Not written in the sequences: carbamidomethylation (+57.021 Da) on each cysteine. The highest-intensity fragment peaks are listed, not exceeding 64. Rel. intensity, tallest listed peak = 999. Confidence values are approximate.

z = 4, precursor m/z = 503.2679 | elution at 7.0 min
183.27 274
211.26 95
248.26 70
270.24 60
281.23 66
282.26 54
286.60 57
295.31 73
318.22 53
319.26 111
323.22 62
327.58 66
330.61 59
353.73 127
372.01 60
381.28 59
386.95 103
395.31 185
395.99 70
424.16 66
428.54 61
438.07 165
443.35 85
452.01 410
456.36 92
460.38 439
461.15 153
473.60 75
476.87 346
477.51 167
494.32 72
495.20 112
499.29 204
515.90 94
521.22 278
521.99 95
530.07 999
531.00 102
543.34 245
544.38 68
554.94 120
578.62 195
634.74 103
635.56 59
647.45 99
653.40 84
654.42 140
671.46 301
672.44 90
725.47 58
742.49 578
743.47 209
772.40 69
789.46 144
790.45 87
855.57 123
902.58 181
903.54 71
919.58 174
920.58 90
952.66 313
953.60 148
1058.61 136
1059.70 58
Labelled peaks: -
Proposed peptide: unidentified
Precursor neutral mass: 2009.042 Da

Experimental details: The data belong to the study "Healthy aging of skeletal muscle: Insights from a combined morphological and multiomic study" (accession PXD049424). Species of origin: Homo sapiens. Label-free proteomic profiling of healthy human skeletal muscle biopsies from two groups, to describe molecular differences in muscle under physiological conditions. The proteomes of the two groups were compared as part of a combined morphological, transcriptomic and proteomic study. Recorded for this sample: material: skeletal muscle biopsy; clinical group: healthy (no neuromuscular disorder); extract: whole tissue protein lysate, tryptic digest. Proteolytic enzyme: trypsin. Peptides were fragmented with HCD and the spectra were recorded on Orbitrap Fusion Lumos. Fragment m/z values are accurate only to about 0.5.